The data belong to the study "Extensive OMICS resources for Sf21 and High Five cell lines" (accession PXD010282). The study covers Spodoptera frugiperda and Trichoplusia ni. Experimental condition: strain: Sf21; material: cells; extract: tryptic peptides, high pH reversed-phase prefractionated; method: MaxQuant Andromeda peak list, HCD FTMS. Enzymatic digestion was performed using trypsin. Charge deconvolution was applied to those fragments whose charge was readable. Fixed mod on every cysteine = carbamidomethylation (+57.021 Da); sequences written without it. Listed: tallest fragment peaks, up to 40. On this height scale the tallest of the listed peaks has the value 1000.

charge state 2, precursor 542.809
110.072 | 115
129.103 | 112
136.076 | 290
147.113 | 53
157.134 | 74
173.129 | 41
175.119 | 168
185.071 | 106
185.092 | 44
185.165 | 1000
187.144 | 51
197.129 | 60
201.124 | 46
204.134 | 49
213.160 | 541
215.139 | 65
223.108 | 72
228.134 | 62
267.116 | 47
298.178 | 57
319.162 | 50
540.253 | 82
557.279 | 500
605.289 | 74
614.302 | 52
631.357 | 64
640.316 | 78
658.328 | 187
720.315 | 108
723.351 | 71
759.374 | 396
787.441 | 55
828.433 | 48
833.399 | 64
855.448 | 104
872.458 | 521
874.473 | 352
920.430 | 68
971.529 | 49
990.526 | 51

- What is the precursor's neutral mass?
  1083.603 Da. Working: subtract the proton mass 1.00728 from the m/z, then multiply by 2.

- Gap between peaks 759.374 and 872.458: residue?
  Gap of 113.084 observed, consistent with residue mass 113.084 for leucine or isoleucine (L/I).

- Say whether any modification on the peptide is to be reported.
  No, nothing to report.

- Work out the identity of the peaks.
  a2	185.165
b2	213.160
y8	872.458
y5	557.279
y7	759.374
y6	658.328
y1	175.119
y5-NH3	540.253
y6-H2O	640.316
LT internal	215.139
LT-H2O internal	197.129
LT-CO internal	187.144
y9	971.529

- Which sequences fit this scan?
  {"IVLTTPNNGR": "firm"}

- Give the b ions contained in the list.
  b2.

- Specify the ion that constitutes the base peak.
  The identity of the m/z 185.165 peak is a2: the first 2 residues (IV), charge 1+, minus CO.

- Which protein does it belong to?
  Angio-associated migratory cell protein (LOC118273124, A0A2H1WXL3, Spodoptera frugiperda), residues 265 to 274.